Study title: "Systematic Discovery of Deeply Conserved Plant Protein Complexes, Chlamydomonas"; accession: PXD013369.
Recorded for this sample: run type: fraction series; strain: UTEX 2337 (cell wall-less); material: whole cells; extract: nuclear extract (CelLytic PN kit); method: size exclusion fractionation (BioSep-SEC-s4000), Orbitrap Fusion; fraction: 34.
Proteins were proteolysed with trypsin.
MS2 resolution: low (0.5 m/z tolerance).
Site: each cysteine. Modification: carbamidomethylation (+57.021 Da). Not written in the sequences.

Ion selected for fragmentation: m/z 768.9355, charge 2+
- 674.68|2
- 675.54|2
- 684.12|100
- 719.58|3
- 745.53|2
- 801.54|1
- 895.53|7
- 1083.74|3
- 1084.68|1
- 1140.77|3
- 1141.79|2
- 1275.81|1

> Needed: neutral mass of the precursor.
The value is 1535.856 Da, the product of (m/z − 1.00728) and 2.

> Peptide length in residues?
Residues: 15.

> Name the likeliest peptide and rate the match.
{"VAPEGPLQASLLVSR": "firm"}

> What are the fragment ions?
[(684.12, "y13++"), (719.58, "y14++"), (1083.74, "y10+"), (1140.77, "y11+"), (1141.79, "y11+ isotope"), (1084.68, "y10+ isotope"), (1275.81, "b13+")]

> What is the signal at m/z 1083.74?
The peak at m/z 1083.74 belongs to y10+, i.e. the last 10 residues (PLQASLLVSR), charge 1+.